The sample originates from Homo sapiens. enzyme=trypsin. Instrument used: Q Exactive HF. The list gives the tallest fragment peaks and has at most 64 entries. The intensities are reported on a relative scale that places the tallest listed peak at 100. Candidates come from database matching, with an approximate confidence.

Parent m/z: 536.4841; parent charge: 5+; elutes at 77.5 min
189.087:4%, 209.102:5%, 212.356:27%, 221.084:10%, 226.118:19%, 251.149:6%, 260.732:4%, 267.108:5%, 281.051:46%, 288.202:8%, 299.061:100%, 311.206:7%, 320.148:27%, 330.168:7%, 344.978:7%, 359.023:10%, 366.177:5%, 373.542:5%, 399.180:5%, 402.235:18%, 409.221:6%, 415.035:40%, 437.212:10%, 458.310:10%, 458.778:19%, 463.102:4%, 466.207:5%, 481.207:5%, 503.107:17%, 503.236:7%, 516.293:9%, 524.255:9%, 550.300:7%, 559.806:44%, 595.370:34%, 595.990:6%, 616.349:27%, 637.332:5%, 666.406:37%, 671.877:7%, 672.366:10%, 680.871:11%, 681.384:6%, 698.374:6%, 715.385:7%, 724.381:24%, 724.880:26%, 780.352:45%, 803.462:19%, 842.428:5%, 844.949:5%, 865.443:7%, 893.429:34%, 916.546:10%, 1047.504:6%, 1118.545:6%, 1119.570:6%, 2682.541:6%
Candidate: AVEHLDDLPGALSELSDLHAHK[Acetyl]LR
Confidence: 99%
Close rivals: nothing close
Modified residues: acetylation on K22
Chemical formula: C117H188N34O38
Precursor error: +0.6 ppm
Backbone bonds with an ion: 18 of 23
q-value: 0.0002
Species: Bos taurus
Neutral mass: 2677.384 Da
Residues the ladder does not order: A1-H4, L23-R24
Marked peaks: y2 = 288.202 | y3 = 458.310 | y4 = 595.370 | y5 = 666.406 | y6 = 803.462 | y6^2 = 402.235 | y7 = 916.546 | y7^2 = 458.778 | y8^2 = 516.293 | y9^2 = 559.806 | y9^3 = 373.542 | y10^2 = 616.349 | y11^2 = 680.871 | y12^2 = 724.381 | y15^2 = 844.949 | y16^3 = 595.990 | b4 = 437.212 | b5 = 550.300 | b7 = 780.352 | b8 = 893.429 | b10 = 1047.504 | b10^2 = 524.255 | b11 = 1118.545 | y11-18^2 = 671.877 | y11-17^2 = 672.366 | y12-18^2 = 715.385 | a4 = 409.221 | a8 = 865.443 | int HA = 209.102 | int PGA = 226.118 | int HL = 251.149 | int EH = 267.108 | int LSE = 330.168 | int VEH = 366.177 | y12^2 M+1 = 724.880